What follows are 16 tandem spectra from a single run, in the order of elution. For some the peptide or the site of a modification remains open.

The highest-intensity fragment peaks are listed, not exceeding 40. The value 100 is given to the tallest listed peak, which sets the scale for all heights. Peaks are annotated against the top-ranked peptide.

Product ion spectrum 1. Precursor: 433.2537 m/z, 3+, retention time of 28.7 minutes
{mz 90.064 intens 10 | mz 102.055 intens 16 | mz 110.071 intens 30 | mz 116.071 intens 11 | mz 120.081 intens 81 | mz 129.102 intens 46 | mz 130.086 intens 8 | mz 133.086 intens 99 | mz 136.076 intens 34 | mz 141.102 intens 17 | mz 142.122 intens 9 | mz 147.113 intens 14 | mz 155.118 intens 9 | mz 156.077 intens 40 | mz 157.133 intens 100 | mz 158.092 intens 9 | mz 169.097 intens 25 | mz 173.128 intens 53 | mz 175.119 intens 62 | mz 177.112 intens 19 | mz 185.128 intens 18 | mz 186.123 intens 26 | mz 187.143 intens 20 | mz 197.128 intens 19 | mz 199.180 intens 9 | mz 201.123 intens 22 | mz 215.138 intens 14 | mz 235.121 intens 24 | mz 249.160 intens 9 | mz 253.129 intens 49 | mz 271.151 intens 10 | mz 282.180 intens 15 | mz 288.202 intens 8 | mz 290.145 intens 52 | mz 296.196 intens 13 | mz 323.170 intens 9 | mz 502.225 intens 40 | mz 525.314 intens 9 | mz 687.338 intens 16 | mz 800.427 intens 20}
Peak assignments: 157.133 is a2 | 158.092 is y1-NH3 | 175.119 is y1 | 185.128 is b2 | 290.145 is y2 | 502.225 is y4 | 687.338 is y5 | 800.427 is y6
Suggested sequence: AILTVLK[Carbamidomethyl]PDDR (fair)
Measured neutral mass: 1296.739 Da

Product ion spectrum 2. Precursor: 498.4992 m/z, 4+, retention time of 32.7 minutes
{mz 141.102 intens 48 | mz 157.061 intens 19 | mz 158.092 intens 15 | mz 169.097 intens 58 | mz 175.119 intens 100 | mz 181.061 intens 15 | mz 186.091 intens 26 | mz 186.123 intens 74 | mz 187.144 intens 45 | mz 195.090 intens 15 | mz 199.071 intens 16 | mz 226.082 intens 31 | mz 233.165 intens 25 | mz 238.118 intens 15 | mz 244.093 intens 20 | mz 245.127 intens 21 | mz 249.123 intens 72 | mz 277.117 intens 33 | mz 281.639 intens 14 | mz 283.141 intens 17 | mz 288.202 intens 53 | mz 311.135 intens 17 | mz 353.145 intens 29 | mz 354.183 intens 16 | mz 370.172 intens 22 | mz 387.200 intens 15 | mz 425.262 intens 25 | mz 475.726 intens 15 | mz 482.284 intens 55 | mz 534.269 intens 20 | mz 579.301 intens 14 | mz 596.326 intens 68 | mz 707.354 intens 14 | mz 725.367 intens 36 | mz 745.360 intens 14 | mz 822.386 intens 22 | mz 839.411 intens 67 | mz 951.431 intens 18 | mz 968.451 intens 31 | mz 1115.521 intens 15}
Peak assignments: 158.092 is y1-NH3 | 175.119 is y1 | 226.082 is internal EN-H2O | 244.093 is internal EN | 249.123 is internal FE-CO | 277.117 is internal FE | 288.202 is y2 | 354.183 is y6-H2O++ | 370.172 is b3-NH3 | 387.200 is b3 | 425.262 is y3 | 475.726 is y8-H2O++ | 482.284 is y4 | 534.269 is b4 | 579.301 is y5-NH3 | 596.326 is y5 | 707.354 is y6-H2O | 725.367 is y6 | 745.360 is b6-H2O | 822.386 is y7-NH3 | 839.411 is y7 | 951.431 is y8-NH3 | 968.451 is y8 | 1115.521 is y9
Suggested sequence: [Carbamidomethyl]-SNKFQTLFENENGHIR (tentative) / SNK[Carbamidomethyl]FQTLFENENGHIR (speculative)
Measured neutral mass: 1989.968 Da

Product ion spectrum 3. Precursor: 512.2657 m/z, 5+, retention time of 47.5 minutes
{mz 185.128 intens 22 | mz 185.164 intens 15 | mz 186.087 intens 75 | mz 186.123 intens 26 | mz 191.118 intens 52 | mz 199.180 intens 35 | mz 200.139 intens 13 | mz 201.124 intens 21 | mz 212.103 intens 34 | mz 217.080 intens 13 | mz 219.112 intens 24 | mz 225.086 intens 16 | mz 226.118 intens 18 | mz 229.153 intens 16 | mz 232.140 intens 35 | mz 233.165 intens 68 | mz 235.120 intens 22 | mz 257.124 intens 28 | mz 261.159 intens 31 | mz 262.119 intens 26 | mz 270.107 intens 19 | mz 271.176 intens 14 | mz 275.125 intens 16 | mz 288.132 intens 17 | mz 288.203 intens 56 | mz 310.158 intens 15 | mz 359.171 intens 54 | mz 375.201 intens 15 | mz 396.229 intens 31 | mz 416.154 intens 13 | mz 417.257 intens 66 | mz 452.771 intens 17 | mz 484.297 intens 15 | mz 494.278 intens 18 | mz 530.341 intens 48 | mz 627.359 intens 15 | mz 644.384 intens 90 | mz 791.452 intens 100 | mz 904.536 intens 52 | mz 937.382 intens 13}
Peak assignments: 185.128 is internal AI | 186.087 is b2 | 191.118 is internal AF-CO | 201.124 is internal LS | 217.080 is internal SE | 219.112 is internal AF | 232.140 is y2 | 233.165 is internal FL-CO | 235.120 is internal PH | 257.124 is b3 | 261.159 is internal FL | 262.119 is internal FN | 275.125 is internal HH | 375.201 is internal LFN | 396.229 is y6++ | 416.154 is internal HYD | 417.257 is y3 | 452.771 is y7++ | 530.341 is y4 | 627.359 is y5-NH3 | 644.384 is y5 | 791.452 is y6 | 904.536 is y7
Suggested sequence: ANAFLSPHHYDSEAILFNIK[Carbamidomethyl]GR (tentative)
Measured neutral mass: 2556.292 Da

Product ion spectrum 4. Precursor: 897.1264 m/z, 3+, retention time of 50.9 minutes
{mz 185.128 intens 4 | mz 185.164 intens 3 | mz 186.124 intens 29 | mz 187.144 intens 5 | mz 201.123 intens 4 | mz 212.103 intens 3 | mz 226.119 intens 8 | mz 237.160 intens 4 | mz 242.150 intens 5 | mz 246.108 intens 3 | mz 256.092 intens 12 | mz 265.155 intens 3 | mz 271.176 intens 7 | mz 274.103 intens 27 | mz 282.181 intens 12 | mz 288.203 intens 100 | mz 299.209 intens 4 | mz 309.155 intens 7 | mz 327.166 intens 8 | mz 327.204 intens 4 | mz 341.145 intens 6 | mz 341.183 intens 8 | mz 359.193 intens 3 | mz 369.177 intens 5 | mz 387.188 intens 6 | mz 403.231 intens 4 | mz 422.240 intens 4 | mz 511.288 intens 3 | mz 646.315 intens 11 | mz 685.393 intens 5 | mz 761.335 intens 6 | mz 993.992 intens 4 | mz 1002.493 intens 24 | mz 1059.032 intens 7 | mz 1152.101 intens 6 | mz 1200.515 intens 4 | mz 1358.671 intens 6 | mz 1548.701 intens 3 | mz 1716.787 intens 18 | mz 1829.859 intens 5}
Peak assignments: 185.128 is internal IA | 246.108 is a3 | 256.092 is b3-H2O | 271.176 is y2-NH3 | 274.103 is b3 | 288.203 is y2 | 359.193 is a4 | 369.177 is b4-H2O | 387.188 is b4 | 403.231 is y3 | 1152.101 is y20++
Suggested sequence: GDTIKLPVGTIAYLVN[Deamidated]RDDDEDLR (tentative)
Measured neutral mass: 2688.357 Da

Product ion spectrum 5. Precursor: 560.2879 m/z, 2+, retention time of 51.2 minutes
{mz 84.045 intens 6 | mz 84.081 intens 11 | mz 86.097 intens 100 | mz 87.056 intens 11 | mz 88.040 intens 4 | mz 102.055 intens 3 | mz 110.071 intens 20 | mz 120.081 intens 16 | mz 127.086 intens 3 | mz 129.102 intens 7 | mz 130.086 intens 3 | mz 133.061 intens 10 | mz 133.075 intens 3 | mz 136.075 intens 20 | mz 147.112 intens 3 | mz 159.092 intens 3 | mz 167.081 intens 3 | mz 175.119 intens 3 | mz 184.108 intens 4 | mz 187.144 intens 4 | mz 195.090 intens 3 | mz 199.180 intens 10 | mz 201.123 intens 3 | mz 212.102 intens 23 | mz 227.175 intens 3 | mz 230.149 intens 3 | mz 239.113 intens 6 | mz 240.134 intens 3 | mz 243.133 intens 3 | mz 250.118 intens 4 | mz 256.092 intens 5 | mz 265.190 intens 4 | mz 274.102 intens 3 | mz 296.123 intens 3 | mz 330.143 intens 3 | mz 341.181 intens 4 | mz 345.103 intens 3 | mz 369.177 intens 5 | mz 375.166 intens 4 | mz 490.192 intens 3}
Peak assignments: no ion series assigned
Suggested sequence: unidentified
Measured neutral mass: 1118.561 Da

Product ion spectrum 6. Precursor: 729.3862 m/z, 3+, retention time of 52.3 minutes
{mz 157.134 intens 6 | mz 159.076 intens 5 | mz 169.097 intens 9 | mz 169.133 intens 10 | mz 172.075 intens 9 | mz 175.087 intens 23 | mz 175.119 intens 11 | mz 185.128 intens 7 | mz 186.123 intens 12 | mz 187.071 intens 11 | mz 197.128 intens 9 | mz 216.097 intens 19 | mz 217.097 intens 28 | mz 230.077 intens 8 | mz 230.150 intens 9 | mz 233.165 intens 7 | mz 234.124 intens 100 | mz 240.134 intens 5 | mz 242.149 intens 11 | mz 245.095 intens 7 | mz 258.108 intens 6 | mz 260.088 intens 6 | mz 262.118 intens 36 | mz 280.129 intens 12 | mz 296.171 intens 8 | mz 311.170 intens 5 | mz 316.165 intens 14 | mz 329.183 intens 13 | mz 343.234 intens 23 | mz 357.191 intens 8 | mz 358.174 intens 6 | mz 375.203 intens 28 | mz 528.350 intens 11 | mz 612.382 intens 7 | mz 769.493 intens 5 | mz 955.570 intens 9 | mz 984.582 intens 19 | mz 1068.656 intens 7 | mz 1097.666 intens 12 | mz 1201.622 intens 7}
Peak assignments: 157.134 is internal LA-CO | 159.076 is internal GE-CO | 169.133 is internal PV-CO | 185.128 is internal LA | 187.071 is internal GE | 197.128 is internal PV | 216.097 is internal SQ | 230.077 is internal DN | 234.124 is a2 | 242.149 is internal QI | 245.095 is b2-NH3 | 258.108 is internal AGE | 262.118 is b2 | 311.170 is internal ISQ-H2O | 329.183 is internal ISQ | 343.234 is y3 | 357.191 is b3-H2O | 358.174 is b3-NH3 | 375.203 is b3 | 528.350 is y4 | 769.493 is y6 | 984.582 is y8 | 1097.666 is y9
Suggested sequence: NFLAGEEDNVISQIQK[Carbamidomethyl]PVK (tentative)
Measured neutral mass: 2185.137 Da

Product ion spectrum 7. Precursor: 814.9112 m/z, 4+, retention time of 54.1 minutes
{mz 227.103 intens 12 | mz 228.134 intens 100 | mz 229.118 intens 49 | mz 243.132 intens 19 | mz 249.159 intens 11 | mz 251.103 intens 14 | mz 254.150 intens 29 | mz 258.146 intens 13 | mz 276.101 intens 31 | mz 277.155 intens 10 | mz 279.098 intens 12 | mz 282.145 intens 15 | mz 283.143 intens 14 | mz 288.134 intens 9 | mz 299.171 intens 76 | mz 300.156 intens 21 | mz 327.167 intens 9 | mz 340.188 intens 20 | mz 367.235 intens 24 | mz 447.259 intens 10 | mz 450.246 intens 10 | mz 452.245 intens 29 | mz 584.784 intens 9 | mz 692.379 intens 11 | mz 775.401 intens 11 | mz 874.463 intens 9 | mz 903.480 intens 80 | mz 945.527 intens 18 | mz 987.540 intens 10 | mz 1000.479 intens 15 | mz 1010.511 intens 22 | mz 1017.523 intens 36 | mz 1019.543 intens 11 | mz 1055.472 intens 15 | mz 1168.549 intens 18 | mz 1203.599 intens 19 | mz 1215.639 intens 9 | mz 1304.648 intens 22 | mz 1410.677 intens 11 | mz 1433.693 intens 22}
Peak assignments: 227.103 is internal EP | 228.134 is b2 | 243.132 is internal LE | 282.145 is b3-NH3 | 288.134 is internal TW | 299.171 is b3 | 340.188 is internal LEP | 450.246 is y3 | 452.245 is y7++ | 692.379 is y5 | 903.480 is y7 | 1017.523 is y8 | 1203.599 is y9 | 1304.648 is y10 | 1433.693 is y11
Suggested sequence: LNALEPDNRIESEGGLIETWNPNNKQFR picked at isotope +2 (good)
Monoisotopic mass: 3253.6116 Da; Backbone bonds with an ion: 9 of 27; Measured neutral mass: 3255.616 Da (M+2 peak)

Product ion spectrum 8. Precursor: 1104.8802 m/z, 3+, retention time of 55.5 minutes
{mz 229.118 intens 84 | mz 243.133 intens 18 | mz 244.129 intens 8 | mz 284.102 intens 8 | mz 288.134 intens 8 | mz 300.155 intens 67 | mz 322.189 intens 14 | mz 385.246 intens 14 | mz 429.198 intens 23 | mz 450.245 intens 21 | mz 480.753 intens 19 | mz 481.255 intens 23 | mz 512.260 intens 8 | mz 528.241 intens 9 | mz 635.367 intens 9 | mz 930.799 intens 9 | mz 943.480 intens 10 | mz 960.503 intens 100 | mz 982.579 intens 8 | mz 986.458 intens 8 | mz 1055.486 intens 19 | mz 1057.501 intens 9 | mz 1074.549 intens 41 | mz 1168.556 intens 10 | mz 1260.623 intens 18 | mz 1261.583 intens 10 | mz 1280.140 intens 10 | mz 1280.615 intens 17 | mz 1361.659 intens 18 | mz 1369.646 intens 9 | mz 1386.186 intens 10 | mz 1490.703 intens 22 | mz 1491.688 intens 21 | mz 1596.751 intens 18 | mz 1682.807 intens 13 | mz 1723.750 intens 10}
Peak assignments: 229.118 is b2 | 243.133 is internal LE | 288.134 is internal TW | 300.155 is b3 | 322.189 is y2 | 429.198 is internal DALE | 450.245 is y3 | 480.753 is y7++ | 635.367 is y4 | 943.480 is y7-NH3 | 960.503 is y7 | 1057.501 is y8-NH3 | 1074.549 is y8 | 1168.556 is b21-NH3++ | 1260.623 is y9 | 1280.140 is y21++ | 1361.659 is y10 | 1386.186 is y23++ | 1490.703 is y11 | 1596.751 is b15
Suggested sequence: LDALEPDNRIESEGGLIETWNPNNK[Carbamidomethyl]QFR (tentative)
Measured neutral mass: 3311.619 Da

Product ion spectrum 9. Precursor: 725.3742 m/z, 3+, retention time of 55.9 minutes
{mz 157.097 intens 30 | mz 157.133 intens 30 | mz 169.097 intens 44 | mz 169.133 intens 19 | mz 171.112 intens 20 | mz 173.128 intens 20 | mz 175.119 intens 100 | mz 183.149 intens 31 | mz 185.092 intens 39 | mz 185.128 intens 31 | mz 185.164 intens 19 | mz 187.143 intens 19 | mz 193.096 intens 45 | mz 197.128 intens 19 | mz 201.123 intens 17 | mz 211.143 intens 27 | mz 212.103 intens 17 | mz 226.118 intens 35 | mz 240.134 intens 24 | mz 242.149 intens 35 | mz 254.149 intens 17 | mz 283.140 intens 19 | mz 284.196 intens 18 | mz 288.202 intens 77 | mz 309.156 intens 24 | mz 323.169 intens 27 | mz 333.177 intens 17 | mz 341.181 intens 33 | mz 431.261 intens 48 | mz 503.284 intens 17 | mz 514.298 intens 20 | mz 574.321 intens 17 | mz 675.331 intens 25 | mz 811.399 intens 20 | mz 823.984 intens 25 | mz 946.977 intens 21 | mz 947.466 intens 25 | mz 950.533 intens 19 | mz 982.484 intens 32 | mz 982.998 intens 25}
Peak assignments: 175.119 is y1 | 183.149 is a2 | 211.143 is b2 | 226.118 is internal PAG | 288.202 is y2 | 431.261 is y3 | 675.331 is y5 | 811.399 is y13++ | 946.977 is y16++ | 982.484 is y17++
Suggested sequence: LPAGTIAYLVNRDDEDE[Methyl]LR (speculative)
Measured neutral mass: 2173.101 Da

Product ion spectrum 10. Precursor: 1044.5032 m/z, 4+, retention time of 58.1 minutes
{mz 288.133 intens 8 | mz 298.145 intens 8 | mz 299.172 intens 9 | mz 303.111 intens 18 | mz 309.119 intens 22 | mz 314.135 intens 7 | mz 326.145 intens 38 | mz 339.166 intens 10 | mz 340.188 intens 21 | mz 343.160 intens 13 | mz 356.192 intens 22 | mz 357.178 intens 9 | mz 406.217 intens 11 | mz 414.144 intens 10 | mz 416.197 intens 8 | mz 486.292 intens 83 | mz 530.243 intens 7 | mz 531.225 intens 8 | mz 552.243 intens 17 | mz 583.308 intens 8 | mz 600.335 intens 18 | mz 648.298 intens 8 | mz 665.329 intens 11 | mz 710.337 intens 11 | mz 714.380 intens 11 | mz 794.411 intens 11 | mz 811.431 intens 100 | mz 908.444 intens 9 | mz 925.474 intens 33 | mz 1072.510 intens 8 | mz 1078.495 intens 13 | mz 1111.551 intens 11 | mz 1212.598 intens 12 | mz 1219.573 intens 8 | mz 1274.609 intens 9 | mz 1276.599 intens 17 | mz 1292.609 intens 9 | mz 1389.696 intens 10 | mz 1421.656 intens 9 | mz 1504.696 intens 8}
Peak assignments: 288.133 is internal TW | 299.172 is internal INA | 326.145 is internal NPN | 339.166 is b3-NH3 | 340.188 is internal LEP | 343.160 is internal LDN | 356.192 is b3 | 357.178 is internal QLD | 406.217 is y7++ | 486.292 is y4 | 552.243 is internal PNNPE | 583.308 is y5-NH3 | 600.335 is y5 | 665.329 is internal PNNPEL | 714.380 is y6 | 794.411 is y7-NH3 | 811.431 is y7 | 908.444 is y8-NH3 | 925.474 is y8 | 1111.551 is y9 | 1212.598 is y10 | 1276.599 is y22++
Suggested sequence: LNQC[Carbamidomethyl]QLDNINALEPDH[Oxidation]RVESEAGLTETWNPNNPELK (speculative)
Measured neutral mass: 4173.984 Da

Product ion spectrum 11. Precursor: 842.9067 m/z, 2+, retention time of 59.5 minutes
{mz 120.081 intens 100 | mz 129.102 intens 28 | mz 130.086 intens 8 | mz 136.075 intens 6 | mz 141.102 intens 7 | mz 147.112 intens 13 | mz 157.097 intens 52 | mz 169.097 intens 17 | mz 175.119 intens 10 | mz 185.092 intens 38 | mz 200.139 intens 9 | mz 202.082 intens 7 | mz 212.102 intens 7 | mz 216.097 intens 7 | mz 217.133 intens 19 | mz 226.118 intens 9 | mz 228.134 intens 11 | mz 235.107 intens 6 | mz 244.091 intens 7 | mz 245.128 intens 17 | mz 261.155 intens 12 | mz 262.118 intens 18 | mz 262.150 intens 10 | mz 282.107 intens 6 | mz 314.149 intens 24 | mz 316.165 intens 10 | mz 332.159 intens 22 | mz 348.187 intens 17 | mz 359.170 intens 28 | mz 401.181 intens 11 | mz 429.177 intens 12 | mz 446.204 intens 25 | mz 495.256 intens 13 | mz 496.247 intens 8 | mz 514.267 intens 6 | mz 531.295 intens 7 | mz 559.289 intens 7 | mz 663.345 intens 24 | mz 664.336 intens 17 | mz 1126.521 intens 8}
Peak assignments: 120.081 is imm(F) | 129.102 is y1-H2O | 130.086 is y1-NH3 | 141.102 is internal PA-CO | 147.112 is y1 | 157.097 is a2 | 169.097 is internal PA | 185.092 is b2 | 200.139 is internal NI-CO | 202.082 is internal SN | 212.102 is internal NP | 217.133 is internal PF-CO | 228.134 is internal NI | 235.107 is internal FS | 245.128 is internal PF | 261.155 is y2 | 262.118 is internal FN | 314.149 is b3-H2O | 316.165 is internal PAF | 332.159 is b3 | 348.187 is y3 | 359.170 is internal PFN | 429.177 is b4-NH3 | 446.204 is b4 | 495.256 is y4 | 531.295 is a5 | 559.289 is b5 | 663.345 is y6 | 1126.521 is y10
Suggested sequence: SPFNIFSN[Deamidated]NPAFSNK (tentative) / SPFNIFSNN[Deamidated]PAFSNK (speculative)
Measured neutral mass: 1683.799 Da

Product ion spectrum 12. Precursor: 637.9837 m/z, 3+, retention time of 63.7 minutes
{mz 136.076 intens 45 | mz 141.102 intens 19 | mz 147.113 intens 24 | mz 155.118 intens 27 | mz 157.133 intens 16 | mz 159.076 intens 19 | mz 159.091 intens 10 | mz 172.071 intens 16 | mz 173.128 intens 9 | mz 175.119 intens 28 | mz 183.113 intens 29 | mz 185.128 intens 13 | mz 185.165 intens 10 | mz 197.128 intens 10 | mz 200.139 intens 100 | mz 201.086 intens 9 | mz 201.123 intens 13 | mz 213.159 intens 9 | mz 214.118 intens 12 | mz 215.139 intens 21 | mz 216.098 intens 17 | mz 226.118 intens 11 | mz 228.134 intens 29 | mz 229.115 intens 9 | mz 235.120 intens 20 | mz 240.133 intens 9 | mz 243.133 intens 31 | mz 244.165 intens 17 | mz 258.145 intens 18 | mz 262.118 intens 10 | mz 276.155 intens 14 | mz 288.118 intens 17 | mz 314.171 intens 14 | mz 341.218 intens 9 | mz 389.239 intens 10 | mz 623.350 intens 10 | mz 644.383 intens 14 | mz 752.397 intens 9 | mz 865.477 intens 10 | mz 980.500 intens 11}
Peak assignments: 136.076 is imm(Y) | 147.113 is y1 | 200.139 is a2 | 228.134 is b2 | 258.145 is y2-H2O | 276.155 is y2 | 341.218 is b3 | 389.239 is y3
Suggested sequence: NILE[Methyl]AAFNTNYEEIEK (speculative) / NILEAAFNTNYE[Methyl]EIEK (speculative) / NILEAAFNTNYEE[Methyl]IEK (speculative)
Measured neutral mass: 1910.929 Da

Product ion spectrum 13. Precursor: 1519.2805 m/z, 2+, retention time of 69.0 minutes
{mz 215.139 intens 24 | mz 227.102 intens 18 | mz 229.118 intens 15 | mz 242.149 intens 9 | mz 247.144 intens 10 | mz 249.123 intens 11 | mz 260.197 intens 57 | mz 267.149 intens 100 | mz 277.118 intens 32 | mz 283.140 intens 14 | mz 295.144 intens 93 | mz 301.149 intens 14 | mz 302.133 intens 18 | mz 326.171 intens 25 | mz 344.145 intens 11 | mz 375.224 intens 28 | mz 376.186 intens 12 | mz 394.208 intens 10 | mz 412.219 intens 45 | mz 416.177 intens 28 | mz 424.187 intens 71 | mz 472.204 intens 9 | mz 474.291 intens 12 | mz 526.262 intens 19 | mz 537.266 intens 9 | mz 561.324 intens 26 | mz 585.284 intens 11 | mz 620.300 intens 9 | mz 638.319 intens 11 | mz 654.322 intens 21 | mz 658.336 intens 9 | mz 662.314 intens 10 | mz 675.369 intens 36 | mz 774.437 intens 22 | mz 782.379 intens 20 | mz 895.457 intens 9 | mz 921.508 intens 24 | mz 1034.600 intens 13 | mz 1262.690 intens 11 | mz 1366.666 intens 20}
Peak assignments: 215.139 is internal LT | 227.102 is internal PE | 229.118 is internal DL | 242.149 is internal QL | 247.144 is internal FV | 249.123 is internal FE-CO | 260.197 is y2 | 267.149 is a2 | 277.118 is internal FE | 283.140 is internal VNS-H2O | 295.144 is b2 | 301.149 is internal VNS | 302.133 is internal SVD | 344.145 is internal DLD | 375.224 is y3 | 376.186 is internal DLF | 394.208 is internal PEK[Carbamidomethyl]-H2O | 412.219 is internal PEK[Carbamidomethyl] | 416.177 is internal NSVD | 424.187 is b3 | 472.204 is internal QDLD | 474.291 is y4 | 526.262 is internal PEK[Carbamidomethyl]N | 537.266 is b4 | 561.324 is y5 | 620.300 is b5-H2O | 638.319 is b5 | 654.322 is internal PEK[Carbamidomethyl]NQ | 658.336 is y6-NH3 | 675.369 is y6 | 774.437 is y7 | 782.379 is internal PEK[Carbamidomethyl]NQQ | 921.508 is y8 | 1034.600 is y9 | 1262.690 is y11
Suggested sequence: FFELTPEK[Carbamidomethyl]NQQLQDLDLFVNSVDLK (tentative) / FFELTPE[Carbamidomethyl]KNQQLQDLDLFVNSVDLK (speculative) / FFEITPE[Carbamidomethyl]KNQQLQDLDIFVNSVDIK (speculative) / FFELTPEKNQQLQD[Carbamidomethyl]LDLFVNSVDLK (speculative)
Measured neutral mass: 3036.546 Da

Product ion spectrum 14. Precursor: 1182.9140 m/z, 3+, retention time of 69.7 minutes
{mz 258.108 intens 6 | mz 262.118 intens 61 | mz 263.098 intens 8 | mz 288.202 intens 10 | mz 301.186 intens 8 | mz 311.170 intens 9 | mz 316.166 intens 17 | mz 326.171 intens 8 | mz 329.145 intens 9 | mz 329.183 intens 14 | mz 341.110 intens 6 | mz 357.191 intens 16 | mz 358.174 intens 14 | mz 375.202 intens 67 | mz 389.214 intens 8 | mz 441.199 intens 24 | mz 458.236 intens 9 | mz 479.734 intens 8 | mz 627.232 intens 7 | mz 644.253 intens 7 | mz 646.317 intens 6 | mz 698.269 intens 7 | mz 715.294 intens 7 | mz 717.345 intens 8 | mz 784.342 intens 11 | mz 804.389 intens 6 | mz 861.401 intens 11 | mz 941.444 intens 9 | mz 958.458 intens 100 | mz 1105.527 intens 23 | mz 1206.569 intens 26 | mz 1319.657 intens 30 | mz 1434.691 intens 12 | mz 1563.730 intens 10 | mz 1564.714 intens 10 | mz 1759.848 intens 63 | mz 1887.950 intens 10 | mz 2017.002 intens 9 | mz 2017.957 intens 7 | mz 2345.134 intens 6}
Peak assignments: 258.108 is internal QE | 262.118 is b2 | 311.170 is internal ISQ-H2O | 326.171 is internal PVE | 329.145 is internal AQE | 329.183 is internal ISQ | 357.191 is b3-H2O | 358.174 is b3-NH3 | 375.202 is b3 | 389.214 is y3 | 441.199 is internal PVED | 479.734 is y9++ | 646.317 is y5 | 717.345 is y6 | 804.389 is y7 | 861.401 is y8 | 941.444 is y9-NH3 | 958.458 is y9 | 1105.527 is y10 | 1206.569 is y11 | 1319.657 is y12 | 1434.691 is y13 | 1563.730 is y14 | 1759.848 is y16 | 1887.950 is y17
Suggested sequence: NFLAGEEDN[Deamidated]VISQIQKPVEDLTFPGSAQEVDR (speculative) / NFLAGEEDNVISQIQ[Deamidated]KPVEDLTFPGSAQEVDR (speculative) / NFLAGEEDNVISQ[Deamidated]IQKPVEDLTFPGSAQEVDR (speculative) / NFLAGEEDNVISQIQKPVEDLTFPGSAQEVDR picked at isotope +1 (speculative)
Measured neutral mass: 3545.720 Da

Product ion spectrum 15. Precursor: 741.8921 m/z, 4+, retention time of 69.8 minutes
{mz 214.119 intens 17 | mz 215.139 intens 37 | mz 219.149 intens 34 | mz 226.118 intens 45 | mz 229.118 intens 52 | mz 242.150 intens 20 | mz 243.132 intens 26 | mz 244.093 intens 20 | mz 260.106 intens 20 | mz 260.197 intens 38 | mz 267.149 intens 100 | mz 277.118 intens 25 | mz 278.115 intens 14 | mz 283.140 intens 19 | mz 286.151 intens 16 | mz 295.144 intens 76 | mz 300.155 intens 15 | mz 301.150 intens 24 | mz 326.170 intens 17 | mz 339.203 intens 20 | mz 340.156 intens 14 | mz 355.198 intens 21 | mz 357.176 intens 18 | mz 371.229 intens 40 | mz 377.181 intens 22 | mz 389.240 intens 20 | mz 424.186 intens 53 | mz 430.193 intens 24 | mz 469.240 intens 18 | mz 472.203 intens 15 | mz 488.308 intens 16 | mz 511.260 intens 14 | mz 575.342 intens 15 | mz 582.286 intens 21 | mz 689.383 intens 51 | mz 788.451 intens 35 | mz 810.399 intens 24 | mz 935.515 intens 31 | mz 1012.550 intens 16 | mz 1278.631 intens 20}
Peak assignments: 214.119 is internal VN | 215.139 is internal IT | 226.118 is internal PQ | 229.118 is internal DL | 242.150 is internal QL | 243.132 is internal EI | 244.093 is internal QD | 260.197 is y2 | 267.149 is a2 | 277.118 is internal FE | 283.140 is internal VNS-H2O | 295.144 is b2 | 301.150 is internal VNS | 339.203 is internal PQL | 355.198 is internal PEK | 357.176 is internal LQD | 371.229 is y3-H2O | 389.240 is y3 | 424.186 is b3 | 430.193 is internal NSVE | 469.240 is internal PEKN | 472.203 is internal QDLD | 488.308 is y4 | 575.342 is y5 | 582.286 is internal PQLQD | 689.383 is y6 | 788.451 is y7 | 935.515 is y8
Suggested sequence: FFEITPEKNPQLQDLDIFVNSVEIK picked at isotope +1 (good)
Monoisotopic mass: 2962.5328 Da; Backbone bonds with an ion: 9 of 24; Measured neutral mass: 2963.539 Da (M+1 peak)

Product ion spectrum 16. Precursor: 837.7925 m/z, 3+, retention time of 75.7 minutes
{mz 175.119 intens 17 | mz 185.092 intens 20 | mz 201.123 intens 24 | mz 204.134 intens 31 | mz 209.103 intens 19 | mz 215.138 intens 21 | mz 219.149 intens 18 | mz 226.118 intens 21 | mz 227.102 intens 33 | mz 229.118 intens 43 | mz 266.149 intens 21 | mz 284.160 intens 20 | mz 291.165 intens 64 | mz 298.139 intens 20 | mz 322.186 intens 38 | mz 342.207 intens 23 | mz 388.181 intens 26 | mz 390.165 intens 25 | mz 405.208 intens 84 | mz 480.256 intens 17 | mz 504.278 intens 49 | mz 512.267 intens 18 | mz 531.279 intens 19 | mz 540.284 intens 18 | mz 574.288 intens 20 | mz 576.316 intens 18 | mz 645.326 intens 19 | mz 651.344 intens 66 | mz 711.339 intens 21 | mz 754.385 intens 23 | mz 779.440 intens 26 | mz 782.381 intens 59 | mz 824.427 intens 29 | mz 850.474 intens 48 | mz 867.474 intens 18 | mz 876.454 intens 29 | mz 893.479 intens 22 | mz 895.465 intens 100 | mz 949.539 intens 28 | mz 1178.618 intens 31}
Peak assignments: no ion series assigned
Suggested sequence: no reliable match
Measured neutral mass: 2510.356 Da

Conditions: The protein sample was treated with trypsin for digestion. Fragmentation was done with HCD.